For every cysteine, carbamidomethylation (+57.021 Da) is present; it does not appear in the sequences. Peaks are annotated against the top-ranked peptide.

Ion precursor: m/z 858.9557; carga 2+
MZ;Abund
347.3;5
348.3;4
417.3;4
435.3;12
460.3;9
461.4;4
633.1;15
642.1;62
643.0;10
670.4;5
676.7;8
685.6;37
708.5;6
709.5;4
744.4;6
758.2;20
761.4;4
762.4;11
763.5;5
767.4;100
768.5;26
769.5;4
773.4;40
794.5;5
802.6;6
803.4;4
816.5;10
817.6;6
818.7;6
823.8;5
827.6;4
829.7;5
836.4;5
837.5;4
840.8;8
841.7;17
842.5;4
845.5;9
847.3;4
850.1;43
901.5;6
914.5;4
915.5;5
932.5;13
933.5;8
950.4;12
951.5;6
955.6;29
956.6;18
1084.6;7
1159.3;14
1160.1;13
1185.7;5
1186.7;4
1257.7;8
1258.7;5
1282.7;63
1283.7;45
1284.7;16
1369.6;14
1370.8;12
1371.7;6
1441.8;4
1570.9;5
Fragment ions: 347.3 -> y3 | 460.3 -> y4 | 670.4 -> y6 | 767.4 -> y7 | 955.6 -> y9 | 1084.6 -> y10 | 1185.7 -> y11 | 1282.7 -> y12 | 642.1 -> y12 2+ | 1369.6 -> y13 | 685.6 -> y13 2+ | 802.6 -> y15 2+ | 435.3 -> b4 | 762.4 -> b7 | 950.4 -> b9 | 1257.7 -> b12 | 1441.8 -> b14 | 1570.9 -> b15 | 836.4 -> y8-H2O | 758.2 -> y14-H2O 2+ | 417.3 -> b4-H2O | 744.4 -> b7-H2O | 845.5 -> b8-H2O | 932.5 -> b9-H2O | 633.1 -> b6 or y12-H2O 2+ | 850.1 -> precursor-H2O 2+ | 461.4 -> y4 M+1 | 763.5 -> b7 M+1 | 768.5 -> y7 M+1 | 933.5 -> b9-H2O M+1 | 951.5 -> b9 M+1 | 956.6 -> y9 M+1 | 1186.7 -> y11 M+1 | 1258.7 -> b12 M+1 | 1283.7 -> y12 M+1
Top hit: IAYSPTETSPPILAEK, high, 99%
Molecular formula: C78H125N17O26
Monoisotopic mass: 1715.8982 Da
Mass error: -0.8 ppm
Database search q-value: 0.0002
Observed mass: 1715.897 Da
Residues the ladder does not order: A2-Y3, T8-S9, P11-I12

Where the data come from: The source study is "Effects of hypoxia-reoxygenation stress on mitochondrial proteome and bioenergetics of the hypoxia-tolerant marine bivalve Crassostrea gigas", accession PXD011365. The sample comes from Magallana gigas. Experimental condition: material: gill mitochondria; extract: phosphoprotein-enriched mitochondrial proteins. Protein digestion was performed with trypsin. MS2 resolution: low (0.5 m/z tolerance).